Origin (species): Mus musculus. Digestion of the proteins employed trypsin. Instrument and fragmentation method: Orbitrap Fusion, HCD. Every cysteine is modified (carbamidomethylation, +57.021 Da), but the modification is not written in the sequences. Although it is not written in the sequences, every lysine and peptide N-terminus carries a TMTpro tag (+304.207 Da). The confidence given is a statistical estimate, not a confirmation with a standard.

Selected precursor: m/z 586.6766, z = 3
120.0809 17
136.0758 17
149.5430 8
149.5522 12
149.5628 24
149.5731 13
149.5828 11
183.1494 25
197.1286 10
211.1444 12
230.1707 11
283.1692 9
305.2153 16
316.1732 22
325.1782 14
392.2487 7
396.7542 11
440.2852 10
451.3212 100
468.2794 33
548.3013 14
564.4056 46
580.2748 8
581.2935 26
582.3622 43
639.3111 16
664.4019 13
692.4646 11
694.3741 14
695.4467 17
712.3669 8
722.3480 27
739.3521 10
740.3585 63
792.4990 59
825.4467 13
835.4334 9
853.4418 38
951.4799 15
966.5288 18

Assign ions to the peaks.
451.3212 [y1]; 582.3622 [y2]; 695.4467 [y3]; 792.4990 [y4]; 396.7542 [y4^2]; 392.2487 [b1]; 639.3111 [b3]; 740.3585 [b4]; 853.4418 [b5]; 966.5288 [b6]; 283.1692 [y2-17^2]; 722.3480 [b4-18]; 835.4334 [b5-18]; 712.3669 [a4]; 825.4467 [a5]; 183.1494 [internal IP-28]; 211.1444 [internal IP]; 305.2153 [tag ion]

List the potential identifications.
1) SSCTIIPLMK (high, 99%)